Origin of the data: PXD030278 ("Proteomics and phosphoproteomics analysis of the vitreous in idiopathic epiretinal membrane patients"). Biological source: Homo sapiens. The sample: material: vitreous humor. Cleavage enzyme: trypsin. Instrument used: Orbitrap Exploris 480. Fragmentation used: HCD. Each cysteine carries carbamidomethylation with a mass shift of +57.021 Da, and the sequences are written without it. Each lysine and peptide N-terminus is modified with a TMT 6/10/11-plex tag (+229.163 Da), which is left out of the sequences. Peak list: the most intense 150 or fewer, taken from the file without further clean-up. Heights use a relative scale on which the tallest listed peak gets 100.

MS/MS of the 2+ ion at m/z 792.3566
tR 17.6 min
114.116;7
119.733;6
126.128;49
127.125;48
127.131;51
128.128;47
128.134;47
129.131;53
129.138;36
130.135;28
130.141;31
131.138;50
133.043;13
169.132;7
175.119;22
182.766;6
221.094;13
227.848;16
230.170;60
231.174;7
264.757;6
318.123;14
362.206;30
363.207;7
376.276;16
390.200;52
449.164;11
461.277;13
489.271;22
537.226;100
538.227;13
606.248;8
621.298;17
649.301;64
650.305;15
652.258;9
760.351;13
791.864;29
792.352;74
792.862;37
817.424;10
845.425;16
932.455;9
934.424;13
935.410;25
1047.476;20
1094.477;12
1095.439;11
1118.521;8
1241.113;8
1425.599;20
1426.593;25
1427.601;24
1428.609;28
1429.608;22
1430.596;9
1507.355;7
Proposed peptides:
* CVCPVSN(deam)AMCR | 0.99
Modifications: deamidation on N7; Elemental formula: C59[13C]4H107N18[15N]O20S4; Precursor mass error: +3.7 ppm; Matched intensity: 75%; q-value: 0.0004; Precursor neutral mass: 1582.699 Da
Peak assignments: 175.119 [y1] | 537.226 [y4] | 652.258 [y5] | 935.410 [y8] | 1095.439 [y9] | 390.200 [b1] | 489.271 [b2] | 649.301 [b3] | 845.425 [b5] | 932.455 [b6] | 1047.476 [b7] | 1118.521 [b8] | 318.123 [y2-17] | 449.164 [y3-17] | 362.206 [a1] | 461.277 [a2] | 817.424 [a5] | 792.352 [parent^2] | 133.043 [imm. C(cam)] | 230.170 [cleaved tag] | 126.128 [reporter ion] | 127.125 [reporter ion] | 127.131 [reporter ion] | 128.128 [reporter ion] | 128.134 [reporter ion] | 129.131 [reporter ion] | 129.138 [reporter ion] | 130.135 [reporter ion] | 130.141 [reporter ion] | 131.138 [reporter ion] | 231.174 [cleaved tag M+1] | 363.207 [a1 M+1] | 538.227 [y4 M+1] | 650.305 [b3 M+1]